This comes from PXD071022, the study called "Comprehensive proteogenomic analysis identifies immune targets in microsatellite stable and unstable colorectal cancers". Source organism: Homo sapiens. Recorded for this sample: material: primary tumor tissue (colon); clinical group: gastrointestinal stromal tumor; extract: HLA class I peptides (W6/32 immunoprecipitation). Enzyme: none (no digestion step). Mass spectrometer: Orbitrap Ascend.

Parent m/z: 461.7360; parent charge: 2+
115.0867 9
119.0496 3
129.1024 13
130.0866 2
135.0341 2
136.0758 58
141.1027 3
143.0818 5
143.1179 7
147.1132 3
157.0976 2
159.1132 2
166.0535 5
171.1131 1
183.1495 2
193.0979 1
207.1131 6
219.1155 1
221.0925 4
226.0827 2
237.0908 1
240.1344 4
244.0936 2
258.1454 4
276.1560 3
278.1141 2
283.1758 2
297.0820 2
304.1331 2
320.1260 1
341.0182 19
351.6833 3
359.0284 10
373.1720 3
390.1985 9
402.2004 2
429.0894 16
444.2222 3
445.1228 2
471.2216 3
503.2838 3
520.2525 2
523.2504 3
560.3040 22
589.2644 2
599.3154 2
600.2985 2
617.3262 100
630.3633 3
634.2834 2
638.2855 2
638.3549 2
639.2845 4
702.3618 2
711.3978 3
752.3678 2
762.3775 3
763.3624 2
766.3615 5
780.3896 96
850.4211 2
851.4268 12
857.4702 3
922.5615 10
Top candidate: AAYGGLNEK (0.99)
PTMs: none | Molecular formula: C40H63N11O14 | Calculated monoisotopic mass: 921.4556 Da | Matched intensity: 72% | Bond coverage: 8 of 8 | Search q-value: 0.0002 | Neutral mass: 921.457 Da | Order taken from the database: none
Ion assignments: 147.1132 is y_1, 276.1560 is y_2, 390.1985 is y_3, 503.2838 is y_4, 560.3040 is y_5, 617.3262 is y_6, 780.3896 is y_7, 851.4268 is y_8, 143.0818 is b_2, 129.1024 is y_1-H2O, 130.0866 is y_1-NH3, 258.1454 is y_2-H2O, 373.1720 is y_3-NH3, 599.3154 is y_6-H2O, 600.2985 is y_6-NH3, 762.3775 is y_7-H2O, 763.3624 is y_7-NH3, 115.0867 is a_2, 143.1179 is internal GL-CO, 171.1131 is internal GL, 193.0979 is internal YG-CO, 221.0925 is internal YG, 226.0827 is internal NE-H2O, 244.0936 is internal NE, 278.1141 is internal YGG, 136.0758 is imm. Y